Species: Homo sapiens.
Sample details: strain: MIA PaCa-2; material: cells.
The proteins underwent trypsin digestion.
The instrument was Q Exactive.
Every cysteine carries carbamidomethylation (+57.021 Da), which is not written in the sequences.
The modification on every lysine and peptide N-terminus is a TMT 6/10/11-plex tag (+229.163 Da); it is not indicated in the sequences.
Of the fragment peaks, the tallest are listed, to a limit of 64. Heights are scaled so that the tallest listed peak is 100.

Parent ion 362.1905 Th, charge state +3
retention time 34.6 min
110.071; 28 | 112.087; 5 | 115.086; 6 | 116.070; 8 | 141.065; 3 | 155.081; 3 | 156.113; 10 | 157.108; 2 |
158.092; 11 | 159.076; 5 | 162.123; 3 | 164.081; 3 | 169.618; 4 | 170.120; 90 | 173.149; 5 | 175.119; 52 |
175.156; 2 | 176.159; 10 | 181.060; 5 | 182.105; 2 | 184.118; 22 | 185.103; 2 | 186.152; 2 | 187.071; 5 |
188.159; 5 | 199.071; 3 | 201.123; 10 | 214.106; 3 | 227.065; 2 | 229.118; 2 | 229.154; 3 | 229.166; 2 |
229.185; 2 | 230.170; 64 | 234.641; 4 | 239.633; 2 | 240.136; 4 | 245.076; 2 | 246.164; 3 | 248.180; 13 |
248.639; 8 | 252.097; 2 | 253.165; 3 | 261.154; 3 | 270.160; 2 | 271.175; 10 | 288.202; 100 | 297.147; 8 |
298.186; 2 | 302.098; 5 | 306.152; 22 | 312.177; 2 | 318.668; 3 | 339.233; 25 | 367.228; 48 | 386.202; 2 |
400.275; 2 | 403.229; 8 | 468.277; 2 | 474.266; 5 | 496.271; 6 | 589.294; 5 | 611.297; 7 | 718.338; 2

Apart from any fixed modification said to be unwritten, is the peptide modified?
No, none to report.

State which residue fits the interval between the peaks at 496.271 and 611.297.
Gap 115.026: aspartate (D), residue mass 115.027.

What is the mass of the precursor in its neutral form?
The m/z less the proton mass (1.00728), all multiplied by 3, is 1083.550 Da.

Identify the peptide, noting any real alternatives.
{"HEDADIR": "99%"}

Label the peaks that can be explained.
110.071  immonium H
112.087  immonium R-NH3
157.108  y1-H2O
158.092  y1-NH3
159.076  DA-CO internal
175.119  y1
184.118  b1^2
187.071  DA internal
201.123  DI-CO internal
227.065  ED-H2O internal
229.118  DI internal
230.170  intact tag
239.633  b2-H2O^2
245.076  ED internal
248.639  b2^2
271.175  y2-NH3
288.202  y2
297.147  b3-H2O^2
302.098  DAD internal
306.152  b3^2
339.233  a1
367.228  b1
386.202  y3-NH3
403.229  y3
468.277  a2
474.266  y4
496.271  b2
589.294  y5
611.297  b3
718.338  y6